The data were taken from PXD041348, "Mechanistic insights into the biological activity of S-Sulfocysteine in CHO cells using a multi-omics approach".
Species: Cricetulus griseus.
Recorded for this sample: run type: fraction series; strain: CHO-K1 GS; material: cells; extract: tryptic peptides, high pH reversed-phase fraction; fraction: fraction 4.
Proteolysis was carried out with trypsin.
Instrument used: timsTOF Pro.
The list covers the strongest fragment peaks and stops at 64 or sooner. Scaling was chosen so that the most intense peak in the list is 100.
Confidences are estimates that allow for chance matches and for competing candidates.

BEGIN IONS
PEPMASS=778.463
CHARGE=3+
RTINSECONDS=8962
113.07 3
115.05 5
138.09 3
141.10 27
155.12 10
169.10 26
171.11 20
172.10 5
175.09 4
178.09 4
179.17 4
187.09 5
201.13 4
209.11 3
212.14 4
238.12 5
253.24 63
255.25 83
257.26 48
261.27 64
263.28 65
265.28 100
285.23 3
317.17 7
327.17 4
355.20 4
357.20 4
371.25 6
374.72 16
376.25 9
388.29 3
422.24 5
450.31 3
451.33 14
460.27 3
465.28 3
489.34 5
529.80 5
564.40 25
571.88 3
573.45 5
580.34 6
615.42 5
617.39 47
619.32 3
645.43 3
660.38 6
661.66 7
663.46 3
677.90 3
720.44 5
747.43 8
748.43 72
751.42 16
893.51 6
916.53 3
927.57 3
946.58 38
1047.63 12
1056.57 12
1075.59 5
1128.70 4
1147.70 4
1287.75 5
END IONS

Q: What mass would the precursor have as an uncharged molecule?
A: 2332.367 Da, where the mass equals 3 times (m/z − 1.00728).

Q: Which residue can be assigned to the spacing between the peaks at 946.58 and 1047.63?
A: Taking the difference yields 101.05, in agreement with threonine (T), residue mass 101.05.

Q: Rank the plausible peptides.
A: (tmtpro)-AIAGMPAASLVTPADVIK(tmtpro), 0.99

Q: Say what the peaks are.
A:
327.17 PAAS internal
376.25 b1
451.33 y1
465.28 y6-NH3^2+
489.34 b2
564.40 y2
617.39 b4
720.44 a5
748.43 b5
916.53 b7
946.58 y6
1047.63 y7
1056.57 b9-H2O
1128.70 y8-H2O

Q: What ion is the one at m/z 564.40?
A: m/z: 564.40 | Ion: y2 | Description: the last 2 residues (IK), charge 1+